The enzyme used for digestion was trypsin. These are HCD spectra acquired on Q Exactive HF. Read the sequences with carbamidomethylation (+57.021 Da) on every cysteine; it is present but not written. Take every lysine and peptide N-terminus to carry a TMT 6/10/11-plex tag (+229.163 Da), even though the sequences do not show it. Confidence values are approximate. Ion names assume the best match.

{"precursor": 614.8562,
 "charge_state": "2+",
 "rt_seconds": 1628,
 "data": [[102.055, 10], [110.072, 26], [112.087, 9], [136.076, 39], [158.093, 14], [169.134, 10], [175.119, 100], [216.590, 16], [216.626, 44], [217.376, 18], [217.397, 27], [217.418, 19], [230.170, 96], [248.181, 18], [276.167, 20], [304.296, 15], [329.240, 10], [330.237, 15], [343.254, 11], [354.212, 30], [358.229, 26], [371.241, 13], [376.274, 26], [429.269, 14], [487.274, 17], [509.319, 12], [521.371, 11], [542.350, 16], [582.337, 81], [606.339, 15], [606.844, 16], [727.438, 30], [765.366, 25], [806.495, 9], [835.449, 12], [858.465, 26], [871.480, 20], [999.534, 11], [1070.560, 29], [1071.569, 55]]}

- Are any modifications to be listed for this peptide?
  No.

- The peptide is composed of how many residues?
  9 residues.

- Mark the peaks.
  175.12 y1 +R | 371.24 y3 +PV | 871.48 y8 | 358.23 b1 +Q | 429.27 b2 +A | 542.35 b3 +L | 727.44 b5 +QG | 858.47 b6 +M | 158.09 y1-17 | 354.21 y3-17 | 330.24 a1 | 606.34 prec-17^2 | 112.09 immonium R-17 | 230.17 cleaved tag | 606.84 prec-17^2 13C

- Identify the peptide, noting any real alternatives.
  QALQGMPVR 0.99

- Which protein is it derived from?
  Metastasis associated 1 family, member 3 (Mta3, A0A0G2JTK6), residues 444 to 452.

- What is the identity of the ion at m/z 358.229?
  The peak at m/z 358.229 is b1: the first residue (Q), charge 1+.